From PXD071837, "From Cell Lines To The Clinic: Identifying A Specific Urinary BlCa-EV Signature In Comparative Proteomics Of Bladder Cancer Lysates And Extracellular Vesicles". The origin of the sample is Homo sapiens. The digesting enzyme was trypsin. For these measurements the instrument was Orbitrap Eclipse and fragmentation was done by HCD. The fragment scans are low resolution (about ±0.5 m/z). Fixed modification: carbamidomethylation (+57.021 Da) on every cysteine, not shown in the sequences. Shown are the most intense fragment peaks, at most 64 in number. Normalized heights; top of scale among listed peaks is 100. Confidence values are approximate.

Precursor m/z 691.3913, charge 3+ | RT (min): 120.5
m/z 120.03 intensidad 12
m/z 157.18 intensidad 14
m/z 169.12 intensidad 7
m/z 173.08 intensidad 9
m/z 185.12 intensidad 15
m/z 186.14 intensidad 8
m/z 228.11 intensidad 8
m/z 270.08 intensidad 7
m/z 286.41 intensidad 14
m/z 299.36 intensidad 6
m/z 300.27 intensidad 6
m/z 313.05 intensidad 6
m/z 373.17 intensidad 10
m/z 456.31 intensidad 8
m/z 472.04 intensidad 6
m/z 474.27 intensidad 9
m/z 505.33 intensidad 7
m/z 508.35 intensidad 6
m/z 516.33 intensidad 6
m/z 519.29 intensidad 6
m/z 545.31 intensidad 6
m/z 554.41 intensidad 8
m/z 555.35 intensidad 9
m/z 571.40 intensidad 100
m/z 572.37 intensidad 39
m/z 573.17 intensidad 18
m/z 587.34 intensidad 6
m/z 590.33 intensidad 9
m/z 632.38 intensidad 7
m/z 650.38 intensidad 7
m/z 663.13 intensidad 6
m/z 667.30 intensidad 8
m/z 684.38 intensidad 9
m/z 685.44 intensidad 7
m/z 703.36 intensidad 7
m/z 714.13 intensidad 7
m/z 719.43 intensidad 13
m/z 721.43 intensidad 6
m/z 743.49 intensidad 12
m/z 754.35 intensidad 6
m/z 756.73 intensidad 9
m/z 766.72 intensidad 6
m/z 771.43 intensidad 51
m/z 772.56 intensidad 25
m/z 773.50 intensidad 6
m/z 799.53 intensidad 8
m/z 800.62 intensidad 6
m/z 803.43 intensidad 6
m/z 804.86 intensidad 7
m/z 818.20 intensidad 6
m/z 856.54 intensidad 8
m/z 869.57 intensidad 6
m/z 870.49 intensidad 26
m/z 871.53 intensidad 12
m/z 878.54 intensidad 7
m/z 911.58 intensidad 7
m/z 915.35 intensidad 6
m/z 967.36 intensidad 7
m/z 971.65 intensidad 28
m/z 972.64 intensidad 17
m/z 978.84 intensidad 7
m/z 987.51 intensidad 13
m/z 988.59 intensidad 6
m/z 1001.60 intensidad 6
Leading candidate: ALNAGYILNGLTVSIPGLER as its M+1 isotope
Certainty: fairly high
Molecular formula: C93H155N25O28
Monoisotopic mass: 2070.1473 Da
Cleavages seen: 10 of 19
Observed mass: 2071.152 Da (M+1 peak)
Residues whose order the peaks leave open: A1-L2, N3-Y6, L8-G10, G17-R20
Ions assigned:
- a2 or y1-H2O, 157.18
- b2, 185.12
- y5++, 286.41
- y4-H2O, 456.31
- y4, 474.27
- y5 or y11++, 571.40
- b6, 590.33
- y6-NH3, 667.30
- y6, 684.38
- b7, 703.36
- y7, 771.43
- y7 iso1, 772.56
- y8, 870.49
- y8 iso1, 871.53
- y9, 971.65
- y9 iso1, 972.64
- b10, 987.51
- b10 iso1, 988.59